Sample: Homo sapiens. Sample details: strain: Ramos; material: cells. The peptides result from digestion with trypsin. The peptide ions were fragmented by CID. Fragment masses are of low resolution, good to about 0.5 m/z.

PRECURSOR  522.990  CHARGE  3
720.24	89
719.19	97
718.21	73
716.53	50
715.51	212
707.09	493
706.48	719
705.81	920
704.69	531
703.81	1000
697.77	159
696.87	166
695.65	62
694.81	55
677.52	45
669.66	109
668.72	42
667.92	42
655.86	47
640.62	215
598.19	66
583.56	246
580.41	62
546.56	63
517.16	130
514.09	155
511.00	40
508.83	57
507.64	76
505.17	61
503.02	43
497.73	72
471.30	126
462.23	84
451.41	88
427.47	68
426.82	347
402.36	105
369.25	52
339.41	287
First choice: (+304.21)-K(+304.21)DALENLR
Conf.: high, 98%
Lower-ranked matches: none
Chemical formula: C56[13C]14H121N15[15N]4O20 | Cleavages seen: 5 of 7 | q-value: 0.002 | Source protein: B-cell lymphoma/leukemia 10 (BCL10, O95999) | Location: 18-25
Labelled peaks:
720.24	89 [?]
719.19	97 [?]
718.21	73 [?]
716.53	50 [y6 isotope]
715.51	212 [y6]
707.09	493 [?]
706.48	719 [?]
705.81	920 [?]
704.69	531 [?]
703.81	1000 [?]
697.77	159 [?]
696.87	166 [b7^2]
695.65	62 [?]
694.81	55 [?]
677.52	45 [?]
669.66	109 [?]
668.72	42 [?]
667.92	42 [?]
655.86	47 [?]
640.62	215 [b6^2]
598.19	66 [?]
583.56	246 [b5^2]
580.41	62 [?]
546.56	63 [?]
517.16	130 [precursor-H2O^3]
514.09	155 [?]
511.00	40 [?]
508.83	57 [?]
507.64	76 [?]
505.17	61 [?]
503.02	43 [?]
497.73	72 [?]
471.30	126 [?]
462.23	84 [b3^2]
451.41	88 [?]
427.47	68 [?]
426.82	347 [b2^2]
402.36	105 [y3]
369.25	52 [?]
339.41	287 [?]